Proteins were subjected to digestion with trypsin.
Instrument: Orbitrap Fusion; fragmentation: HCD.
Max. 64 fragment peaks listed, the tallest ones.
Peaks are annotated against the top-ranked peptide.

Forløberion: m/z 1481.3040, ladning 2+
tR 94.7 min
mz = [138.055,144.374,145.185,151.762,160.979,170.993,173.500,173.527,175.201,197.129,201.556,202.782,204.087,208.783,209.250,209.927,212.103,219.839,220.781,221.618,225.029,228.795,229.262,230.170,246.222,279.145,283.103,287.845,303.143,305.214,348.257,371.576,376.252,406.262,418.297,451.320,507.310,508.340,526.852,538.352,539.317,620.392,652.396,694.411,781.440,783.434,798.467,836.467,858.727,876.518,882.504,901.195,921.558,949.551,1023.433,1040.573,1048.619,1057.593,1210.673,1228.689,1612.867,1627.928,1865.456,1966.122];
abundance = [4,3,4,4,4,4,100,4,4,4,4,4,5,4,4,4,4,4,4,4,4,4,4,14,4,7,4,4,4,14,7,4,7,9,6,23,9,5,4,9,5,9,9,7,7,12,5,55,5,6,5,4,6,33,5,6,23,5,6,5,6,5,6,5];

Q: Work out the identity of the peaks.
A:
m/z 451.320: y1
m/z 538.352: y2
m/z 652.396: y3
m/z 783.434: y4
m/z 882.504: y5
m/z 1040.573: y7
m/z 1210.673: y9
m/z 406.262: b1
m/z 507.310: b2
m/z 620.392: b3
m/z 836.467: b5
m/z 949.551: b6
m/z 1048.619: b7
m/z 921.558: a6
m/z 305.214: cleaved tag

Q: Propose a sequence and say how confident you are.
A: [+304.2071]-TTLTDLVPGTEYGVGISAVMNSK[+304.2071] 99%

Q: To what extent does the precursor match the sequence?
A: Error -3.1 ppm vs. calculated m/z 1481.3086.

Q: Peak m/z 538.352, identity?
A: The ion observed at m/z 538.352 is y2. It represents the last 2 residues (SK), charge 1+.

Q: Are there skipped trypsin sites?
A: No.